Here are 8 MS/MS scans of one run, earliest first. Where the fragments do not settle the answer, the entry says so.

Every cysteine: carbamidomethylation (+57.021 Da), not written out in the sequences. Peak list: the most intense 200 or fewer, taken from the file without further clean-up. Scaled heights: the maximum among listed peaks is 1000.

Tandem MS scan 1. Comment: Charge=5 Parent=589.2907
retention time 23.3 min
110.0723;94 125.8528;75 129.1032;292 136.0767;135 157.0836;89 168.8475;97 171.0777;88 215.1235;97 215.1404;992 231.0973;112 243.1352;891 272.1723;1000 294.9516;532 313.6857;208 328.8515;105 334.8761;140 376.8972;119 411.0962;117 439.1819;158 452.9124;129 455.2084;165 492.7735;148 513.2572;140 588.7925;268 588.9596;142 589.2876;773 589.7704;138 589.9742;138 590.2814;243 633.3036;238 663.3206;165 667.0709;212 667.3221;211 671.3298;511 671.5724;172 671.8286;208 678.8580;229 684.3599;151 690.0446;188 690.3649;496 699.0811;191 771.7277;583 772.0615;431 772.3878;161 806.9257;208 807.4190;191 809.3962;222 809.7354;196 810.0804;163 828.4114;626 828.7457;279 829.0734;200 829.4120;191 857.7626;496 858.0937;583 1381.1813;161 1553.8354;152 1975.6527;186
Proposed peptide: IEESGNDEARVEGQATDEKKEPKEPR at M+1, fairly high, 90%
Calculated monoisotopic mass: 2940.4061 Da
Ion assignments:
- 272.17: y2
- 215.14: a2
- 243.14: b2
- 828.41: y22(3+)
- 828.75: y22(3+) M+1
- 678.86: y11(2+)
- 809.40: y21(3+)
- 313.69: y5(2+)
- 806.93: y14(2+)
- 829.07: y22(3+) M+2
- 809.74: y21(3+) M+1
- 829.41: y22(3+) M+3
- 690.04: y18(3+)
- 452.91: y11(3+)

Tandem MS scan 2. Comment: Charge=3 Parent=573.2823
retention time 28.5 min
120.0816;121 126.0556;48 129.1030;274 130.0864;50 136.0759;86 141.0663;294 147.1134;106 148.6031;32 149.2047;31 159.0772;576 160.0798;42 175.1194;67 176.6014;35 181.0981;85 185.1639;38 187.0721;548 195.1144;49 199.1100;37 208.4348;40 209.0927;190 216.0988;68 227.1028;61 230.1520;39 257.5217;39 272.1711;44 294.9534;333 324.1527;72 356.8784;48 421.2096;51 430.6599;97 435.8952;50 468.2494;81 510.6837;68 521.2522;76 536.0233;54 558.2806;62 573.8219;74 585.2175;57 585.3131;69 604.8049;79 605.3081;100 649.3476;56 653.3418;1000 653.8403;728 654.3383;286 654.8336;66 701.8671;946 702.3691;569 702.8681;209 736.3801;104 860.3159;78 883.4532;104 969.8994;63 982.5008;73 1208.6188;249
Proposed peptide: GEEPPPEVFSTGDTKK, high, 99%
Calculated monoisotopic mass: 1716.8206 Da
Ion assignments:
- 653.34: y12(2+)
- 701.87: y13(2+)
- 653.84: y12(2+) M+1
- 159.08: a2
- 702.37: y13(2+) M+1
- 187.07: b2
- 654.34: y12(2+) M+2
- 129.10: y1-18
- 1208.62: y11
- 702.87: y13(2+) M+2
- 209.09: EP-18 internal
- 120.08: Imm-F
- 147.11: y1
- 736.38: y7
- 883.45: y8
- 605.31: y11(2+) M+1
- 468.25: y13(3+)
- 604.80: y11(2+)
- 227.10: EP internal
- 649.35: y6
- 421.21: EPPP internal
- 130.09: y1-17
- 195.11: PP internal
- 160.08: a2 M+1
- 230.15: TK internal
- 199.11: EP-28 internal

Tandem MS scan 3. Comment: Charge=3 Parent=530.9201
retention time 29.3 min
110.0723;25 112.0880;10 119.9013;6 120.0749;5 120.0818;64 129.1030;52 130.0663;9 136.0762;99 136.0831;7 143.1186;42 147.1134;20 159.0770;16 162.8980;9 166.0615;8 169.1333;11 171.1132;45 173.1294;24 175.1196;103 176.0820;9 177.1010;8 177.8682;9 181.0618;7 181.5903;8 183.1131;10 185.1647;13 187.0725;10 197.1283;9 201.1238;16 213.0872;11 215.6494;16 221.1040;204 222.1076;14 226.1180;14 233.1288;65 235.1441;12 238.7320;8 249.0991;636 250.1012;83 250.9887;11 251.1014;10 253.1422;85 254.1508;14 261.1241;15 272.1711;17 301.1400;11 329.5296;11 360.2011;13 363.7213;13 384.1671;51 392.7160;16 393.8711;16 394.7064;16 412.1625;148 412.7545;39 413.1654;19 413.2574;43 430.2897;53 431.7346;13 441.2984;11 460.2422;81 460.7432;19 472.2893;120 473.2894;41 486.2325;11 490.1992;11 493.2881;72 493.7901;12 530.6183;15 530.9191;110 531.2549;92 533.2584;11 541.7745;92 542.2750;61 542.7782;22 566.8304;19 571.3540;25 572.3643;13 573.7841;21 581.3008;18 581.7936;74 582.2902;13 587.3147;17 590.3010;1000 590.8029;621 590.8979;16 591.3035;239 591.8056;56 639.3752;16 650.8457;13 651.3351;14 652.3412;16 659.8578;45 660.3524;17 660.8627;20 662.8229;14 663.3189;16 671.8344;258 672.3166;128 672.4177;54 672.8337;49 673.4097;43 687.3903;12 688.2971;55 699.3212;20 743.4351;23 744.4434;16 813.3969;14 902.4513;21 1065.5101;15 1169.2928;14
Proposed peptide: (-17.03)-QHYPYGGPYDRVR, high, 99%
Calculated monoisotopic mass: 1589.7375 Da
Ion assignments:
- 590.30: y10(2+)
- 249.10: b2
- 590.80: y10(2+) M+1
- 671.83: y11(2+)
- 591.30: y10(2+) M+2
- 221.10: a2
- 412.16: b3
- 530.92: precursor(3+)
- 175.12: y1
- 136.08: Imm-Y
- 531.25: precursor(3+) M+1
- 541.77: y9(2+)
- 250.10: b2 M+1
- 460.24: y8(2+)
- 581.79: y10-17(2+)
- 233.13: YP-28 internal
- 542.28: y9(2+) M+1
- 591.81: y10(2+) M+3
- 430.29: y3
- 384.17: a3
- 110.07: Imm-H
- 542.78: y9(2+) M+2
- 902.45: y8-17
- 460.74: y8(2+) M+1
- 413.17: b3 M+1
- 581.30: y10-18(2+)
- 393.87: y10(3+)
- 394.71: y6-17(2+)
- 663.32: y11-17(2+)
- 215.65: y3(2+)
- 1065.51: y9-17
- 261.12: YP internal
- 222.11: a2 M+1
- 662.82: y11-18(2+)
- 431.73: y7(2+)
- 582.29: y10-17(2+) M+1
- 533.26: y9-17(2+)
- 112.09: Imm-R-17

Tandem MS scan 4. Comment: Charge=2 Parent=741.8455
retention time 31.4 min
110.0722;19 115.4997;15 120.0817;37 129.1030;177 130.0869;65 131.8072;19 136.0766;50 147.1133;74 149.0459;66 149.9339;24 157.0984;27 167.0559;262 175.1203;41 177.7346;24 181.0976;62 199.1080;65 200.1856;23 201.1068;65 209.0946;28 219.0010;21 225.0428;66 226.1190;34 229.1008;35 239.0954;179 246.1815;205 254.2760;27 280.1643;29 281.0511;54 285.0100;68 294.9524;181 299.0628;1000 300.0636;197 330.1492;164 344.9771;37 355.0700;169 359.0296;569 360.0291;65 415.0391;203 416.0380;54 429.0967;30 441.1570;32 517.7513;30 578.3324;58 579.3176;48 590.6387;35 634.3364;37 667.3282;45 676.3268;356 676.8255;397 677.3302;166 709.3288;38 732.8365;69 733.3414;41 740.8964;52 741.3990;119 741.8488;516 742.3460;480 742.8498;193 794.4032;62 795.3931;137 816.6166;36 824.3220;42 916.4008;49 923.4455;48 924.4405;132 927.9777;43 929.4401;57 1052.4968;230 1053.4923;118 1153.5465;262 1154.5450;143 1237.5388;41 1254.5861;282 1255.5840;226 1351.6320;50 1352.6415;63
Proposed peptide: MPTTQETDGFQ(+0.98)VK, low, 55%; or MPTTQ(+0.98)ETDGFQVK, low, 45%
Positional isomers that this scan does not fully resolve.
Ion assignments, taking the likeliest candidate:
- 741.85: precursor(2+)
- 742.35: precursor(2+) M+1
- 676.83: y12(2+) M+1
- 676.33: y12(2+)
- 1254.59: y11
- 1153.55: y10
- 1052.50: y9
- 1255.58: y11 M+1
- 246.18: y2
- 742.85: precursor(2+) M+2
- 129.10: y1-18
- 677.33: y12(2+) M+2
- 330.15: b3
- 1154.55: y10 M+1
- 795.39: y7
- 924.44: y8
- 1053.49: y9 M+1
- 147.11: y1
- 732.84: precursor-18(2+)
- 130.09: y1-17
- 201.11: a2
- 1352.64: y12 M+1
- 1351.63: y12
- 579.32: y5
- 667.33: y12-18(2+)
- 733.34: precursor-18(2+) M+1
- 120.08: Imm-F
- 229.10: b2
- 517.75: y9-18(2+)

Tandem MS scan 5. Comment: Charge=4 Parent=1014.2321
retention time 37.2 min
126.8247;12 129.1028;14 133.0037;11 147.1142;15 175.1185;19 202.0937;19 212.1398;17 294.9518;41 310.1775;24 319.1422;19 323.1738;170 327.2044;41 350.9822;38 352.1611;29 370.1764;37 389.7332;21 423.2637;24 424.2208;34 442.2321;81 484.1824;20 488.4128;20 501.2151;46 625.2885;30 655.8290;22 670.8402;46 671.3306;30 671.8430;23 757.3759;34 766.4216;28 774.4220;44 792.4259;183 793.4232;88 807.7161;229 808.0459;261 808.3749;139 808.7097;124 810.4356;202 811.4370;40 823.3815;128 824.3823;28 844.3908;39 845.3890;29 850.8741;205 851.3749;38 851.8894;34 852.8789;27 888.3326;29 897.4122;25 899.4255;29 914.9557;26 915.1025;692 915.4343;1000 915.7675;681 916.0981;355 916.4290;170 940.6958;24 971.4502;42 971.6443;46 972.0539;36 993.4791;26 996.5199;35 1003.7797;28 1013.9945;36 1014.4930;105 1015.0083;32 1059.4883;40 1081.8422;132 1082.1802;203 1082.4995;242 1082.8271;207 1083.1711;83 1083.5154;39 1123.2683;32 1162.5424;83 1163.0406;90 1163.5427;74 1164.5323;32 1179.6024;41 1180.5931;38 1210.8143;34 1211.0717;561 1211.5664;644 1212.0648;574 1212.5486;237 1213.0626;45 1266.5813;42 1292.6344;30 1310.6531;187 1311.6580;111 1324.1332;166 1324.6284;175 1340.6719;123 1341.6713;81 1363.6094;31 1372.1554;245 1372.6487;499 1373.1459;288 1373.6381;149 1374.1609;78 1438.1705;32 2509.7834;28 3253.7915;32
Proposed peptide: SGPISPASIPGSQMPPQ(+0.98)PPGSQSESSSHPALSQSPMPQER, medium, 80%; or SGPISPASIPGSQMPPQPPGSQSESSSHPALSQSPMPQER at M+1, very low, 5%
A deamidated peptide is hard to tell from a heavier isotope of the unmodified one.
Ion assignments, taking the likeliest candidate:
- 1211.57: y23(2+) M+1
- 1212.06: y23(2+) M+2
- 1211.07: y23(2+)
- 1372.65: y26(2+)
- 1373.15: y26(2+) M+1
- 808.05: y23(3+) M+1
- 807.72: y23(3+)
- 810.44: b9
- 1310.65: b14
- 792.43: b9-18
- 1324.63: y25(2+) M+1
- 1324.13: y25(2+)
- 1373.64: y26(2+) M+2
- 808.37: y23(3+) M+2
- 808.71: y23(3+) M+3
- 1340.67: y12
- 1311.66: b14 M+1
- 1163.04: y22(2+) M+1
- 793.42: b9-18 M+1
- 1162.54: y22(2+)
- 442.23: b5
- 1341.67: y12 M+1
- 1163.54: y22(2+) M+2
- 670.84: y12(2+)
- 501.22: PGSQM internal
- 1266.58: y24-18(2+)
- 1179.60: b13
- 1059.49: y9
- 811.44: b9 M+1
- 844.39: y7
- 370.18: y6-18(2+)
- 424.22: b5-18
- 757.38: y6
- 1438.17: y27(2+)
- 1363.61: y26-18(2+)
- 1292.63: b14-18
- 845.39: y7 M+1
- 175.12: y1

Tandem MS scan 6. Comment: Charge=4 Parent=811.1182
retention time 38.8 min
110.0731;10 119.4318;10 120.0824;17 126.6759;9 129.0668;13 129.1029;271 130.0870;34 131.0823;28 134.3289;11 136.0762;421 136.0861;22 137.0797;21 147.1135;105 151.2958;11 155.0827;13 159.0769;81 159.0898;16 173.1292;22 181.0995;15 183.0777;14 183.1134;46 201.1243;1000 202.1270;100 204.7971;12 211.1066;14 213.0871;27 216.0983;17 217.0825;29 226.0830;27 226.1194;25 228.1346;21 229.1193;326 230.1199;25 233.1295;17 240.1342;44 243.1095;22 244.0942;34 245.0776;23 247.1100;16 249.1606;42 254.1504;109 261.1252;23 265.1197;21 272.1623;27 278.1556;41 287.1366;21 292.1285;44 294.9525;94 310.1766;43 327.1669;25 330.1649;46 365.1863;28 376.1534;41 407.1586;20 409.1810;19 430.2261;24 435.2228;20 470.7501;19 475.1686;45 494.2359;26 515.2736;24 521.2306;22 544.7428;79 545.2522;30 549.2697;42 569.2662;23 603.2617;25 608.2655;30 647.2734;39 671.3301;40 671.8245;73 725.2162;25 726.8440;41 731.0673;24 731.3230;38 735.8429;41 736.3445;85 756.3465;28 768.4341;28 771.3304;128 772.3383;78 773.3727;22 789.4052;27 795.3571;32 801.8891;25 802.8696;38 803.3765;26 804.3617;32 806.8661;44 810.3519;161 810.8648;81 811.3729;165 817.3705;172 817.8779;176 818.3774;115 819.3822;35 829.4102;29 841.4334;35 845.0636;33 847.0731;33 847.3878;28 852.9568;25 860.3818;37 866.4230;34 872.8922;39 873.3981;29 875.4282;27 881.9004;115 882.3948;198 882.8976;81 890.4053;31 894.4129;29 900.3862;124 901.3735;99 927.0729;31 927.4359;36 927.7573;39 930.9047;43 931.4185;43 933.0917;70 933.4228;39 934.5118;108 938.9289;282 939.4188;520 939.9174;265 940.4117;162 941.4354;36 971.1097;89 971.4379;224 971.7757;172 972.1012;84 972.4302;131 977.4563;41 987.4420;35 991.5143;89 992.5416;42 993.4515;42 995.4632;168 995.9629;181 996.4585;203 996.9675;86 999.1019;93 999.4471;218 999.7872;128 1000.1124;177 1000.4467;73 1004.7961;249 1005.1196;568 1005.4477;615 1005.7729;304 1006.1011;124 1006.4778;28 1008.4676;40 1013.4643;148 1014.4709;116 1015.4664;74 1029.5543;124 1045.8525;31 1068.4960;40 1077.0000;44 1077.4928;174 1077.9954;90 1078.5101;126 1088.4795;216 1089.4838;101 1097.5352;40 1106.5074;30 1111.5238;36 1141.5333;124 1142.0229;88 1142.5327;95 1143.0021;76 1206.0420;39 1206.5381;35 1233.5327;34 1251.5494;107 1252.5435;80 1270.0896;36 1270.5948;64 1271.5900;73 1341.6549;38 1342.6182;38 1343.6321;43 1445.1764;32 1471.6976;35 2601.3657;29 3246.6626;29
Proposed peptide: DLTDEEKQEYLNEYEAEKIEYNESMK at M+1, fairly high, 90%
Calculated monoisotopic mass: 3239.4340 Da
Ion assignments:
- 201.12: a2
- 136.08: Imm-Y
- 229.12: b2
- 938.93: y15(2+)
- 129.10: y1-18
- 1004.80: y24(3+)
- 971.44: y23(3+) M+1
- 1088.48: b9
- 996.46: y16(2+) M+2
- 882.39: y14(2+) M+1
- 995.96: y16(2+) M+1
- 817.88: y13(2+) M+1
- 1077.49: y17(2+) M+1
- 971.78: y23(3+) M+2
- 817.37: y13(2+)
- 995.46: y16(2+)
- 1013.46: y8
- 771.33: y6
- 1141.53: y9
- 900.39: y7
- 1014.47: y8 M+1
- 881.90: y14(2+)
- 818.38: y13(2+) M+2
- 1251.55: b10
- 147.11: y1
- 1089.48: b9 M+1
- 202.13: a2 M+1
- 1142.53: y9 M+1
- 1078.00: y17(2+) M+2
- 971.11: y23(3+)
- 996.97: y16(2+) M+3
- 736.34: y12(2+) M+1
- 882.90: y14(2+) M+2
- 810.86: precursor(4+)
- 1252.54: b10 M+1
- 544.74: b9(2+)
- 772.34: y6 M+1
- 1015.47: y8 M+2
- 1271.59: y10 M+1
- 1270.59: y10
- 330.16: b3
- 475.17: TDEE internal
- 1077.00: y17(2+)
- 549.27: KQEY internal
- 278.16: y2
- 726.84: y12-18(2+)
- 735.84: y12(2+)
- 671.33: y11(2+)
- 1068.50: y17-17(2+)
- 872.89: y14-18(2+)
- 731.32: b12-17(2+)
- 1341.65: y11
- 941.44: b8-18
- 1233.53: b10-18
- 244.09: NE internal
- 130.09: y1-17
- 795.36: b13-18(2+)
- 804.36: b13(2+)
- 545.25: y13(3+)
- 608.27: y5
- 217.08: TD internal
- 873.40: y14-18(2+) M+1
- 365.19: y3
- 226.08: NE-18 internal
- 494.24: y4
- 230.12: b2 M+1
- 261.13: y2-17
- 245.08: DE internal
- 137.08: Imm-Y M+1
- 228.13: LN internal
- 407.16: NEY internal
- 216.10: NE-28 internal
- 211.11: b2-18

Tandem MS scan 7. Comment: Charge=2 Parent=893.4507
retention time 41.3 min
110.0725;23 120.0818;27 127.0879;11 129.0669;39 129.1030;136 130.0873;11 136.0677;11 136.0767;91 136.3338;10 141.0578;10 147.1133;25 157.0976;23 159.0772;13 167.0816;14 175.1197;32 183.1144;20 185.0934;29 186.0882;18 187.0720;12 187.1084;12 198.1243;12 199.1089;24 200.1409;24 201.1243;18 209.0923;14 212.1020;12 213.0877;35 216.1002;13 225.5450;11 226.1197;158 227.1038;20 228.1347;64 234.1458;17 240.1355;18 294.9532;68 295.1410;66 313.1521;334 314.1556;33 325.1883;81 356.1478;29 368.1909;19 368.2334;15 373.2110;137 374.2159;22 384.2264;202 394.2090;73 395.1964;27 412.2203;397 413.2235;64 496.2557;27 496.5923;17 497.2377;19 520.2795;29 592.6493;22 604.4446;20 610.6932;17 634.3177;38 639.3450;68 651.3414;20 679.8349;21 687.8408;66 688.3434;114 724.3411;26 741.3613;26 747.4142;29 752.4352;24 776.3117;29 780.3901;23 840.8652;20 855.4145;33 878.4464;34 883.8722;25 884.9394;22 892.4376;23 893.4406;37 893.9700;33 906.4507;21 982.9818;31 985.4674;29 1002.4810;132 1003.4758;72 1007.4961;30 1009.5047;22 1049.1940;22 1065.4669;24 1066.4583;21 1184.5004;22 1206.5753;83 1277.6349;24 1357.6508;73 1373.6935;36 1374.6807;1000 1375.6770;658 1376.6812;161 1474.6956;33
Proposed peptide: SPQVPAAQQ(+0.98)MLNFPEK, medium, 65%; or SPQVPAAQ(+0.98)QMLNFPEK, very low, 30%
Positional isomers that this scan does not fully resolve.
Ion assignments, taking the likeliest candidate:
- 1374.68: y12
- 1375.68: y12 M+1
- 412.22: b4
- 313.15: b3
- 384.23: a4
- 1376.68: y12 M+2
- 226.12: PQ internal
- 373.21: y3
- 129.10: y1-18
- 1206.58: y10
- 325.19: PQV internal
- 394.21: b4-18
- 1357.65: y12-17
- 295.14: b3-18
- 687.84: y12(2+)
- 228.13: QV internal
- 413.22: b4 M+1
- 634.32: y5
- 878.45: y7
- 314.16: b3 M+1
- 1007.50: y8
- 520.28: y4
- 747.41: y6
- 185.09: b2
- 120.08: Imm-F
- 395.20: b4-17
- 147.11: y1
- 1277.63: y11
- 200.14: QV-28 internal
- 199.11: PE-28 internal
- 157.10: a2
- 884.94: precursor-17(2+)
- 374.22: y3 M+1
- 227.10: PE internal
- 651.34: b7
- 497.24: PAAQQ(+0.98) internal
- 240.14: PAA internal
- 209.09: PE-18 internal
- 167.08: b2-18
- 198.12: PQ-28 internal
- 130.09: y1-17

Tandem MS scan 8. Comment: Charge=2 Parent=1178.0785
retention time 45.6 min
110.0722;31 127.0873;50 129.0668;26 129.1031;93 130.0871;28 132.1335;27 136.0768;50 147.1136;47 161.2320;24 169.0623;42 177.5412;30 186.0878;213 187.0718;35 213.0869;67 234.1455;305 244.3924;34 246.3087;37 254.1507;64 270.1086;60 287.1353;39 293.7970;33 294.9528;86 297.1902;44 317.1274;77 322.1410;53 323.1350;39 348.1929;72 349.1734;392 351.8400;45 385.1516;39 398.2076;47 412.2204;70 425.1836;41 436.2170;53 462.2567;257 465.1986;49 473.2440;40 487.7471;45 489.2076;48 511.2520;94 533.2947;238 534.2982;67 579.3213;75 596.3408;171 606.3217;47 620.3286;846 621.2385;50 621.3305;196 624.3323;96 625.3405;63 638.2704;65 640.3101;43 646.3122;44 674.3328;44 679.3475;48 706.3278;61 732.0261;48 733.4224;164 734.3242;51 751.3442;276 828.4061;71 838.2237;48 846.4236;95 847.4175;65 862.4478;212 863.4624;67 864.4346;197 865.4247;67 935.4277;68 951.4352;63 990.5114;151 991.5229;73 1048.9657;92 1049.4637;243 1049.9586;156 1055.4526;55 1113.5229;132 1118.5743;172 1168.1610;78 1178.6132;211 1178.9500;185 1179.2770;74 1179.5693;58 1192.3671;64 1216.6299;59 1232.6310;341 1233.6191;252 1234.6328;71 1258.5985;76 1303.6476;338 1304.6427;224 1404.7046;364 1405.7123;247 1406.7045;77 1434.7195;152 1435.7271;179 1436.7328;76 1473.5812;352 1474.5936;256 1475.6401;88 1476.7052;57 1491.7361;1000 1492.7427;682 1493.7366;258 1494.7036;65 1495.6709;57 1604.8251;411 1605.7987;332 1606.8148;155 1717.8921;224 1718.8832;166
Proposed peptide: GQMSSFLLSTANQQEISALDSK, high, 99%
Calculated monoisotopic mass: 2354.1424 Da
Ion assignments:
- 1491.74: y14
- 620.33: y6
- 1492.74: y14 M+1
- 1604.83: y15
- 349.17: y3
- 1404.70: y13
- 1232.63: y11
- 1303.65: y12
- 234.15: y2
- 751.34: b7
- 1493.74: y14 M+2
- 462.26: y4
- 1405.71: y13 M+1
- 533.29: y5
- 1717.89: y16
- 1304.64: y12 M+1
- 186.09: b2
- 862.45: y8
- 864.43: b8
- 621.33: y6 M+1
- 1118.57: y10
- 1718.88: y16 M+1
- 733.42: y7
- 990.51: y9
- 846.42: b8-18
- 129.10: y1-18
- 1406.70: y13 M+2
- 317.13: b3
- 991.52: y9 M+1
- 348.19: SFL internal
- 534.30: y5 M+1
- 638.27: b6
- 1476.71: b14-17
- 322.14: SSF internal
- 734.32: b7-17
- 621.24: b6-17
- 147.11: y1
- 169.06: b2-17
- 287.14: TAN internal
- 130.09: y1-17

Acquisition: In terms of species, the sample is from Homo sapiens. Protease used: trypsin. Ions fragmented via HCD.